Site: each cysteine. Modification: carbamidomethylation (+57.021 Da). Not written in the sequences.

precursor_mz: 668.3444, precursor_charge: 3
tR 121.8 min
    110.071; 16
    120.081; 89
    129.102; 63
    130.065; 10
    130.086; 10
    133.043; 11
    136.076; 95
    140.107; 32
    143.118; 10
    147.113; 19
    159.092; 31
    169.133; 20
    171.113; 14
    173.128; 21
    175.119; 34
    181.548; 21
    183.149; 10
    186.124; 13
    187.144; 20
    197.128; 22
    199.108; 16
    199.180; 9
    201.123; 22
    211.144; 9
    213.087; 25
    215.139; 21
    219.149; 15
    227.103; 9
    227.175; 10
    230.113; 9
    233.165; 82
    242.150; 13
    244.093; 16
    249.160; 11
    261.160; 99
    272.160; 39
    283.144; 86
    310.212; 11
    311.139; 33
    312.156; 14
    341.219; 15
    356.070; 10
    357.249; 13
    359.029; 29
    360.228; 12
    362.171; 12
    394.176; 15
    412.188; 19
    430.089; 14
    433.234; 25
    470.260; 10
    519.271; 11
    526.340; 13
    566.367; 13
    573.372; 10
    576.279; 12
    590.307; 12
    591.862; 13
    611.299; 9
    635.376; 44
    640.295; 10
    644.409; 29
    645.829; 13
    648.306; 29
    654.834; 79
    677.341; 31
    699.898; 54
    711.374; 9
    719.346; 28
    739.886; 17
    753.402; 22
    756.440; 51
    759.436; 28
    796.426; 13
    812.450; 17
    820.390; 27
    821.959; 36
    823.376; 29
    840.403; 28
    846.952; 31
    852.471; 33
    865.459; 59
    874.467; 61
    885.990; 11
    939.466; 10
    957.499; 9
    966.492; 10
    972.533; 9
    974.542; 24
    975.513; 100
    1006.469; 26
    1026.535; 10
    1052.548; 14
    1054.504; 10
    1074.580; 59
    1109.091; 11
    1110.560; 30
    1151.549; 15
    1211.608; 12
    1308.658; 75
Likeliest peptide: GFGHIGIAVPDVYSACK[+56.0262]R - 90%
Molecular formula: C90H139N25O25S
Calculated mass: 2002.0095 Da
Backbone bonds with an ion: 9 of 17
Protein: Lactoylglutathione lyase (GLO1, Q04760)
Order not fixed by the main ion series: G1-A8, C16-K17
Peaks accounted for: 110.071 (imm H); 120.081 (imm F); 133.043 (imm C(cam)); 136.076 (imm Y); 175.119 (y1); 242.150 (int GIA); 312.156 (int VPD); 341.219 (int GIAV); 412.188 (y6-NH3 2+); 519.271 (y3); 576.279 (y9 2+); 590.307 (y4); 654.834 (b13-H2O 2+); 677.341 (y5); 753.402 (b8); 823.376 (y6-NH3); 840.403 (y6); 852.471 (b9); 939.466 (y7); 1054.504 (y8); 1151.549 (y9)
Probably co-isolated: YFTLGLPTGSTPLGCYKK/3 at m/z 668.35, with 147.113 (y1); 311.139 (b2); 865.459 (y7); 1110.560 (y10); 1211.608 (y11); 1308.658 (y12)

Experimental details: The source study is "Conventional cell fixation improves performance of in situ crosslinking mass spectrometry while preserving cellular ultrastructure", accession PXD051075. Species listed for the study: Escherichia coli and Homo sapiens. Sample conditions: strain: A549; material: cells; treatment: no fixation; dose: 1 mM labeling reagent; time: 30 min labeling; medium: Ham's F-12K with 10% FBS. Enzyme: trypsin. Acquisition: HCD on Orbitrap Eclipse.